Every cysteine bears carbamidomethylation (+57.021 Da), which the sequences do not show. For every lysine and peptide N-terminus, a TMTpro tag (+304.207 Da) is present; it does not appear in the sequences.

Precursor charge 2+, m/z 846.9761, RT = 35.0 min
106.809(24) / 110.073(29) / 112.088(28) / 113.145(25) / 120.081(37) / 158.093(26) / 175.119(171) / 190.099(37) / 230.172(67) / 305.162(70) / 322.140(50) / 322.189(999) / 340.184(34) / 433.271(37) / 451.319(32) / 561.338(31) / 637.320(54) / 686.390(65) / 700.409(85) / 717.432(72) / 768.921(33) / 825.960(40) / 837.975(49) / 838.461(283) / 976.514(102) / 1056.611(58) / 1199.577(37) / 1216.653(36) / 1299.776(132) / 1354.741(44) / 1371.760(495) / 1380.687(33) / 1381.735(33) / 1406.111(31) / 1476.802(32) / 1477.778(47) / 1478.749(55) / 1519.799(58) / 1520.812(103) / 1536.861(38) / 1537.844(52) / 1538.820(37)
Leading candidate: GAAGRPLELSDFR
Assignment confidence: very high
Modifications: only the fixed ones | Elemental formula: C68[13C]7H122N20[15N]2O22 | Calculated monoisotopic mass: 1691.9280 Da | Precursor error: +5.7 ppm | Intensity explained: 71% | Bonds covered: 6 of 12 | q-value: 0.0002 | Protein: Lamina-associated polypeptide 2, isoforms beta/delta/epsilon/gamma (Tmpo, Q61029) | Taxon: Mus musculus | Measured neutral mass: 1691.938 Da | Order not fixed by the main ion series: G1-A2, A3-G4, P6-E8, L9-D11
Ion assignments:
* 112.088 = imm R-NH3
* 120.081 = imm F
* 158.093 = y1-NH3+
* 175.119 = y1+
* 305.162 = y2-NH3+
* 322.189 = y2+
* 433.271 = b2+
* 561.338 = b4+
* 637.320 = y5+
* 686.390 = b11++
* 700.409 = b5-NH3+
* 717.432 = b5+
* 837.975 = prec-H2O++
* 838.461 = prec-NH3++
* 976.514 = y8+
* 1056.611 = b8+
* 1354.741 = b11-NH3+
* 1371.760 = b11+

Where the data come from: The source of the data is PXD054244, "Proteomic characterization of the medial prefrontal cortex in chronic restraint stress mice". Species: Mus musculus. Sample conditions: material: medial prefrontal cortex. The digesting enzyme was trypsin. The instrument used was Orbitrap Fusion Lumos.